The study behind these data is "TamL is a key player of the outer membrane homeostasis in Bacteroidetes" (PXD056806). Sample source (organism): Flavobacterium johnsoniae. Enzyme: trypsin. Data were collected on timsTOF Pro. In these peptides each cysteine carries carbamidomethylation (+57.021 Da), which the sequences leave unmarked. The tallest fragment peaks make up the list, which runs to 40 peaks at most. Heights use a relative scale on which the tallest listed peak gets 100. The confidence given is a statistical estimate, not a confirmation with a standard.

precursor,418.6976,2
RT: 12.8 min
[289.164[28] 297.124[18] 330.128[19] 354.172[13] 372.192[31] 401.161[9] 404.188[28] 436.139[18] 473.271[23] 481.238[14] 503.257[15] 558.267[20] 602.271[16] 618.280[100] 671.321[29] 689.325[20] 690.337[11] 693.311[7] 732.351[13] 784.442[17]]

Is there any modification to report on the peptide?
No modifications to list.

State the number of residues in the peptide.
Its length is 7 residues.

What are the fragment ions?
289.164: y2, 404.188: y3, 503.257: y4, 618.280: y5, 689.325: y6, 671.321: y6-H2O, 330.128: DVD internal

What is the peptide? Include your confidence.
#1 FADVDNR | 0.99

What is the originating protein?
Nicotinate-nucleotide adenylyltransferase (SAMN05444388_105187, A0A1M5P0B1), residues 215 to 221; the same sequence is also encoded elsewhere (other genes: 1).

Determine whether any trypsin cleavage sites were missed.
There are none.

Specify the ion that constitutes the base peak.
Peak at m/z 618.280, assigned y5: the last 5 residues (DVDNR), charge 1+.

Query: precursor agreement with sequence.
Calculated m/z 418.6985 implies an error of -2.1 ppm.